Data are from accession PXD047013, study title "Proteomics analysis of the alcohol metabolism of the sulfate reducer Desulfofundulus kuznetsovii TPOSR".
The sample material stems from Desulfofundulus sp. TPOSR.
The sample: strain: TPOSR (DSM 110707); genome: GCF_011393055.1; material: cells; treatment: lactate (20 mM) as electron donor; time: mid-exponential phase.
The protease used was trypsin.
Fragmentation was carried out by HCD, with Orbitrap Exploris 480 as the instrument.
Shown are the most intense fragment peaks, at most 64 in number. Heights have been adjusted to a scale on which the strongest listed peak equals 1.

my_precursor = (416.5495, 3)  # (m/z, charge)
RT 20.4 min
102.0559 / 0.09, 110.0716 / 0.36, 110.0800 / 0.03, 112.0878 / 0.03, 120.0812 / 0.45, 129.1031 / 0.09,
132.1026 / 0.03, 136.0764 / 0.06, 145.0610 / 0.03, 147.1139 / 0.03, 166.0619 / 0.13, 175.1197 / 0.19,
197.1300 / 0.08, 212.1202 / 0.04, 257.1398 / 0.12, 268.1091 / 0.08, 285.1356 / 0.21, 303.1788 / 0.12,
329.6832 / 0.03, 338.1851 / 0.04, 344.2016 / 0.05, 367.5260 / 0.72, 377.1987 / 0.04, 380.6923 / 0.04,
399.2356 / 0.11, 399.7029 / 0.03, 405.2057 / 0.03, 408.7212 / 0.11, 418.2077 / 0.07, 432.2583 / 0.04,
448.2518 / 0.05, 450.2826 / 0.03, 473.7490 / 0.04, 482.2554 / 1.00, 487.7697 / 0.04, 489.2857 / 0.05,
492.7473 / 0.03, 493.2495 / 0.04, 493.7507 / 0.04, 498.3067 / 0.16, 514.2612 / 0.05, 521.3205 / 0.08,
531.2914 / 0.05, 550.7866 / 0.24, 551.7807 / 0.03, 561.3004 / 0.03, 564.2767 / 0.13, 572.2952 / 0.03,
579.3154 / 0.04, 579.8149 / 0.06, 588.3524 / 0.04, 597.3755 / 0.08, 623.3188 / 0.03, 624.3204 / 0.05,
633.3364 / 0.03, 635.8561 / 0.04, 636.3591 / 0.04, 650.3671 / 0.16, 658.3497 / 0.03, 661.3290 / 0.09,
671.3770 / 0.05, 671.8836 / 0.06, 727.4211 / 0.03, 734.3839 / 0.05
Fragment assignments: 175.1197 is y1 | 303.1788 is y3 | 418.2077 is y4 | 531.2914 is y5 | 344.2016 is y6++ | 408.7212 is y7++ | 482.2554 is y8++ | 550.7866 is y9++ | 367.5260 is y9+++ | 285.1356 is b2 | 514.2612 is y5-NH3 | 257.1398 is a2 | 624.3204 is prec++ | 102.0559 is immonium E | 110.0716 is immonium H | 112.0878 is immonium R-NH3 | 120.0812 is immonium F
Candidate: FHFERLDGAR, near certain, 99%
Modified residues: none
Formula: C56H82N18O15
Theoretical neutral mass: 1246.6207 Da
Error: +4.8 ppm
Explained intensity: 60%
Backbone bonds with an ion: 8 of 9
Measured neutral mass: 1246.627 Da
Residues the ladder does not order: G8-A9
Likely interfering peptide: RLEVVEAFRK [z=3] - 147.1139 is y1 | 399.2356 is b3 | 450.2826 is y3 | 498.3067 is b4 | 521.3205 is y4 | 597.3755 is b5 | 650.3671 is y5